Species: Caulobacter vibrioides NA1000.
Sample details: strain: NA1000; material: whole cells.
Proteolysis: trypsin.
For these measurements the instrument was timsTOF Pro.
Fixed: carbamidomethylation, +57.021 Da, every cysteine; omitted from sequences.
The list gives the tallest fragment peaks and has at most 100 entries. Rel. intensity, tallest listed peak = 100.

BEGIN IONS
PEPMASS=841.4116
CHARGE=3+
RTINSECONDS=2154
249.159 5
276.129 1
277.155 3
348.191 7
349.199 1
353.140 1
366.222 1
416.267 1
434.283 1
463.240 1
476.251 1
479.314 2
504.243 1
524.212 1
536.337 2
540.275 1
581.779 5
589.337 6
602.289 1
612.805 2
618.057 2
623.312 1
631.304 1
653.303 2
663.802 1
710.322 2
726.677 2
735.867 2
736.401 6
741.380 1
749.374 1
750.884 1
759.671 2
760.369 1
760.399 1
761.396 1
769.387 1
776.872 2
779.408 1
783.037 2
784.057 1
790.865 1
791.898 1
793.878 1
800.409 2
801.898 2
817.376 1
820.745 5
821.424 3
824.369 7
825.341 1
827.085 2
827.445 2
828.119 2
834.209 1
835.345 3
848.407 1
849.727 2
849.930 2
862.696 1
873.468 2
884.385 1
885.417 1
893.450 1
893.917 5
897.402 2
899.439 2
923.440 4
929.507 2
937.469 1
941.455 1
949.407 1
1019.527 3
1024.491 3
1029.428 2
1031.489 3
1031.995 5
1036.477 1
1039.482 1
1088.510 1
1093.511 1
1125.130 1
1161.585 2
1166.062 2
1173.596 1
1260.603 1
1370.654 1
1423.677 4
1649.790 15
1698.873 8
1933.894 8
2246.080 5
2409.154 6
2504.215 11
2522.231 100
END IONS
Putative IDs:
#1 IYALQFHPEVYHTVNGPAM[+15.9949]YR (0.99)
Chemical formula: C117H168N30O31S | Calculated monoisotopic mass: 2521.2213 Da | Share of listed intensity explained: 67% | Backbone bonds with an ion: 15 of 20 | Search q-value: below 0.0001 | Protein match: GMP synthase [glutamine-hydrolyzing] (guaA, B8GVI7) | Location: 170-190 | Organism: Caulobacter vibrioides | Neutral mass: 2521.213 Da
Assignments:
a2	249.159
b2	277.155
b3	348.191
YALQ internal	476.251
y9-NH3(2+)	504.243
b5	589.337
y5	653.303
y6	710.322
b6	736.401
y7-CH4SO	760.369
y13(2+)	776.872
b13-NH3(2+)	791.898
b13(2+)	800.409
y7	824.369
b14(2+)	849.930
b7	873.468
y15-NH3(2+)	885.417
y15(2+)	893.917
y8	923.440
b18(2+)	1019.527
y9	1024.491
y17(2+)	1031.489
y17(2+) isotope	1031.995
b20-NH3(2+)	1166.062
y12	1423.677
y14	1649.790
b14	1698.873
y16	1933.894
y19	2246.080
y20	2409.154
precursor	2522.231